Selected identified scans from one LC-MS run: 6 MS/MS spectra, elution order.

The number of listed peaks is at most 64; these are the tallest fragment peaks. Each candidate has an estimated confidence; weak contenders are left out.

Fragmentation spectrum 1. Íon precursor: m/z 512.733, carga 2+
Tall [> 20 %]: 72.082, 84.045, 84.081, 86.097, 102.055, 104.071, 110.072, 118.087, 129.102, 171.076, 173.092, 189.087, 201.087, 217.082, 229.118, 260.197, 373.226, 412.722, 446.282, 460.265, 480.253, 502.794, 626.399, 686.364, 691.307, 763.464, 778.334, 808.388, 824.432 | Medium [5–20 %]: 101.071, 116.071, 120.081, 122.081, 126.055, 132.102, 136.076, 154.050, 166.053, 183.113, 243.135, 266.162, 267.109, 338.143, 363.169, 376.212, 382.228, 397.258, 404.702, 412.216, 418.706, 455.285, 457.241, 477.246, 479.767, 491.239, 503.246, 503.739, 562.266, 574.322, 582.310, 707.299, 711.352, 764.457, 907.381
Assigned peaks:
y1 +V 118.087
y5 574.322
y7 +SM[Oxidation] 808.388
y7++ 404.702
b2 +SE 217.082
b6 707.299
b7 +A 778.334
b8 +E 907.381
y2-H2O 229.118
a2 189.087
internal SM[Oxidation]K 363.169
internal KQAE 457.241
imm V 72.082
imm E-H2O 84.045
imm K-NH3 84.081
imm Q 101.071
imm E 102.055
Leading candidate: SESM[Oxidation]KQAEV
Estimated probability: 99%

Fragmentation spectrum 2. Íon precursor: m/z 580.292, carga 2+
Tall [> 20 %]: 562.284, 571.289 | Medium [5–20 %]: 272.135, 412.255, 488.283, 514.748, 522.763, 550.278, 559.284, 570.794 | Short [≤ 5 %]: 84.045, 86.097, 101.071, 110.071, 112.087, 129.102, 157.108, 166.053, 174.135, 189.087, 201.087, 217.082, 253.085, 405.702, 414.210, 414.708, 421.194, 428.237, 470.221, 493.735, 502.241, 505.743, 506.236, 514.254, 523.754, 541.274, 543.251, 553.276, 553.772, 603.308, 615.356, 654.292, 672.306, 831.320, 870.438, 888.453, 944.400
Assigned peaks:
y4 488.283
y5 +D 603.308
y7 +RE 888.453
y8++ +D 502.241
b2 +RD 272.135
b3 +R 428.237
b5 +ED 672.306
b6++ +R 414.708
b8++ +EA 514.748
y7-H2O 870.438
y8-NH3++ 493.735
b5-H2O 654.292
b6-H2O++ 405.702
b7-H2O++ 470.221
b8-H2O++ 505.743
b8-NH3++ 506.236
parent-H2O++ 571.289
internal EA 201.087
imm E-H2O 84.045
imm L/I 86.097
imm R-NH3 112.087
Leading candidate: RDREDREAL
Estimated probability: 99%

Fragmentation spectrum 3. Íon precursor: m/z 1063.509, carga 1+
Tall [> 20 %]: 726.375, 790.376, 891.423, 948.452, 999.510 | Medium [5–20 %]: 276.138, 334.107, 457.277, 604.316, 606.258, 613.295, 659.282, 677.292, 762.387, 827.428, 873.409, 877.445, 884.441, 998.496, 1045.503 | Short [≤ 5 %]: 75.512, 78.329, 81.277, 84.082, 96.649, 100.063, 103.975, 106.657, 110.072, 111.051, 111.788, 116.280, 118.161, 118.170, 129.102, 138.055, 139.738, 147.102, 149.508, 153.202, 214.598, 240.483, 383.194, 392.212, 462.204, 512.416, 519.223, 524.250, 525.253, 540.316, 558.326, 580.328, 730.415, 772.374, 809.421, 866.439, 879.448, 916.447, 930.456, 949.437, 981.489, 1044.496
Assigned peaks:
y8 730.415
y9 +M[Oxidation] 877.445
b3 +GEM[Oxidation] 334.107
b4 +K 462.204
b5 +G 519.223
b6 +S 606.258
b7 +A 677.292
b8 +I 790.376
b9 +T 891.423
b10 +G 948.452
b7-CH4SO 613.295
b7-H2O 659.282
b8-CH4SO 726.375
b8-H2O 772.374
b9-CH4SO 827.428
b9-H2O 873.409
a8 762.387
parent-CH4SO 999.510
parent-H2O 1045.503
internal M[Oxidation]K 276.138
imm K-NH3 84.082
Leading candidate: GEM[Oxidation]KGSAITGP
Estimated probability: 99%

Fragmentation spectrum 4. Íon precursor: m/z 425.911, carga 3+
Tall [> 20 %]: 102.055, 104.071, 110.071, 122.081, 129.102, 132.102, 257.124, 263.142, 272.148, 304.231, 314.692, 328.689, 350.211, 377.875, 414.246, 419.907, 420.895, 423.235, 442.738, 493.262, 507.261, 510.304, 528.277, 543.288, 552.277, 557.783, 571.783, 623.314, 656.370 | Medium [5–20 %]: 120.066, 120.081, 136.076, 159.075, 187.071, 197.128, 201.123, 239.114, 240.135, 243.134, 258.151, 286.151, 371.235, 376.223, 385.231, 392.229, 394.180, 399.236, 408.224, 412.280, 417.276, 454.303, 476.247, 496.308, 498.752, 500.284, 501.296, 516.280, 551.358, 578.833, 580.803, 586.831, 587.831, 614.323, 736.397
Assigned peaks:
y1 +T 120.066
y2 +H 257.124
y3 +H 394.180
y4 +L 507.261
b2 +RE 286.151
b3 +I 399.236
b4 +E 528.277
b5 +K 656.370
b5++ 328.689
b6++ +L 385.231
b8++ +LH 510.304
b9++ +H 578.833
y1-H2O 102.055
y2-H2O 239.114
b6-H2O++ 376.223
b8-H2O++ 501.296
a3 371.235
a4 500.284
parent-H2O+++ 419.907
imm H 110.071
Leading candidate: REIEKLLHHT
Estimated probability: 99%
Apparently also in the isolation window: REKEIAETRF, charge 3, m/z 426.90; its peaks: b3 414.246, y3 423.235, b4 543.288, y4 552.277, y5 623.314, y6 736.397

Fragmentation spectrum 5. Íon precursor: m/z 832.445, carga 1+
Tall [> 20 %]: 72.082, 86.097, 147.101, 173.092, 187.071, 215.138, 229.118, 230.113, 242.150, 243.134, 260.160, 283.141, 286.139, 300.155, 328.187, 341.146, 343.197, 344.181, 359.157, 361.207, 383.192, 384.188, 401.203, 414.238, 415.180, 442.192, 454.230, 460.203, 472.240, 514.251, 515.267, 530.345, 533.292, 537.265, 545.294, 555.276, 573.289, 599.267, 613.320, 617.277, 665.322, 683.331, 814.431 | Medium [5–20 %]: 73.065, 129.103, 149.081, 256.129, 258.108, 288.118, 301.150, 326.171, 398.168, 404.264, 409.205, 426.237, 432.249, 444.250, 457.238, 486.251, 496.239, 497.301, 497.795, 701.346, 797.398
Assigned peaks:
y2 +QL 260.160
y3 +T 361.207
y4 +A 432.249
y5 +T 533.292
b2 +GE 187.071
b3 +I 300.155
b4 +T 401.203
b5 +A 472.240
b6 +T 573.289
b7 +Q 701.346
y2-H2O 242.150
y3-H2O 343.197
y4-H2O 414.238
b4-H2O 383.192
b5-H2O 454.230
b6-H2O 555.276
b7-H2O 683.331
a6 545.294
parent-H2O 814.431
internal ATQ-H2O 283.141
internal ATQ 301.150
internal EIT-H2O 326.171
internal EIT 344.181
imm L/I 86.097
Leading candidate: GEITATQL
Estimated probability: 99%

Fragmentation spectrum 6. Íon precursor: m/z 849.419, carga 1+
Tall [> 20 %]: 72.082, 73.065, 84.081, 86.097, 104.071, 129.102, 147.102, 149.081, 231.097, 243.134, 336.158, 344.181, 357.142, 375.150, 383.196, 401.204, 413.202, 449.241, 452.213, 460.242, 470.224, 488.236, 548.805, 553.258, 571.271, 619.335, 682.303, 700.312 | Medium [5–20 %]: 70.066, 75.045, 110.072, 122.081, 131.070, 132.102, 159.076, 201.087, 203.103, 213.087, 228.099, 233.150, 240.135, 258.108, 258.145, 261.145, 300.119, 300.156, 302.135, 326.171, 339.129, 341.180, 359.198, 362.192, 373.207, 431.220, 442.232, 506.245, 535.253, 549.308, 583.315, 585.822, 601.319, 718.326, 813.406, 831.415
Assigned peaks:
y1 +L 132.102
y2 +E 261.145
y3 +T 362.192
y5 +GS 506.245
y6 +L 619.335
b2 +TE 231.097
b3 +L 344.181
b4 +G 401.204
b5 +S 488.236
b7 +TE 718.326
y2-H2O 243.134
y6-H2O 601.319
b4-H2O 383.196
b5-H2O 470.224
b6-H2O 571.271
b7-H2O 700.312
a2 203.103
a4 373.207
a5 460.242
parent-H2O 831.415
internal LGS-H2O 240.135
internal LGS 258.145
internal ELG 300.156
internal GSTE 375.150
imm L/I 86.097
Leading candidate: TELGSTEL
Estimated probability: 99%

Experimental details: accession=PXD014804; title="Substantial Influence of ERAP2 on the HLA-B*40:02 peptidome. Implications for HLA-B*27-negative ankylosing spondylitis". Origin (species): Homo sapiens. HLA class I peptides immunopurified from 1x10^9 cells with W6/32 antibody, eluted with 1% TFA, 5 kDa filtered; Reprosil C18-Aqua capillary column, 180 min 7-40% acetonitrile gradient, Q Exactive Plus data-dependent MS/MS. Data were acquired on peptides that had not been treated with a protease. Fragmentation method: HCD.